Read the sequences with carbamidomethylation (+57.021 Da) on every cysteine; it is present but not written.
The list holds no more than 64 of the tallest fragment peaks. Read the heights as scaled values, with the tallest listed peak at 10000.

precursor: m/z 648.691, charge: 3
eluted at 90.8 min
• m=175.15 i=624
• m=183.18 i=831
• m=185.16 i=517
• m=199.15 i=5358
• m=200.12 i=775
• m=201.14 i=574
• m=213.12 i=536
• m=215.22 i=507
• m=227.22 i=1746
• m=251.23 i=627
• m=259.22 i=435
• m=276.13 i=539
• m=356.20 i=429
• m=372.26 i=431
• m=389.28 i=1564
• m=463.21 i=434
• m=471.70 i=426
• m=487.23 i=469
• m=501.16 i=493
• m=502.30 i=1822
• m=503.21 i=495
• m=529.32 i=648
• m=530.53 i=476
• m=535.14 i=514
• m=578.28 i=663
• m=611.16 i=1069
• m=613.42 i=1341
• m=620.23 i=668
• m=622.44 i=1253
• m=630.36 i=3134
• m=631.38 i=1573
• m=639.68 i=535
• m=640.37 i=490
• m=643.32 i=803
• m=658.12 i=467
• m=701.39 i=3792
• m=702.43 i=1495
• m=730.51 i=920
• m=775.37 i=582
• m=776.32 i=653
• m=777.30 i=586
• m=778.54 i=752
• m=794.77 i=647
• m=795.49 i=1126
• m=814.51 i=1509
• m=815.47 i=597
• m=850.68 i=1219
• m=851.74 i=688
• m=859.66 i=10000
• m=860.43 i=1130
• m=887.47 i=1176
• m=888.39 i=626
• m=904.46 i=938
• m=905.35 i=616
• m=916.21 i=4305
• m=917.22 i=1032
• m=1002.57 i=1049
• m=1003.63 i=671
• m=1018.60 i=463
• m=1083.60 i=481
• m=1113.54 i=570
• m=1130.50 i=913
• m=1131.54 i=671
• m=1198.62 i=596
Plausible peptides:
1) LEADEKKQLCVLQQ[+0.9840]LK (toss-up, 50%)
2) ILTLRGCQLGDAGTVTLR (long shot, 5%)
The evidence is split between these peptides.
Fragment ions (top candidate): y4 2+ (259.22), y3-NH3 (372.26), y3 (389.28), b8 2+ (471.70), y15 3+ (611.16), y5-NH3 (613.42), y5 (630.36), y5 M+1 (631.38), b13 2+ (778.54), b7 (814.51), b7 M+1 (815.47), y15 2+ (916.21), y8 (1002.57), y8 M+1 (1003.63), y9 (1130.50), y9 M+1 (1131.54), b10-NH3 (1198.62)

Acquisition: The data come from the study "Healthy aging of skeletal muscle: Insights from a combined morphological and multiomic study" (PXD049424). The biological material was derived from Homo sapiens. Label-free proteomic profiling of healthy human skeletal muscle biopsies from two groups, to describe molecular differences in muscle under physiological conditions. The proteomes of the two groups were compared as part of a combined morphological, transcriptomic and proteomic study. Sample details: material: skeletal muscle biopsy; clinical group: healthy (no neuromuscular disorder); extract: whole tissue protein lysate, tryptic digest. Proteins were cut into peptides with trypsin. Note that the data were acquired on Orbitrap Fusion Lumos with HCD fragmentation. Fragment m/z values are accurate only to about 0.5.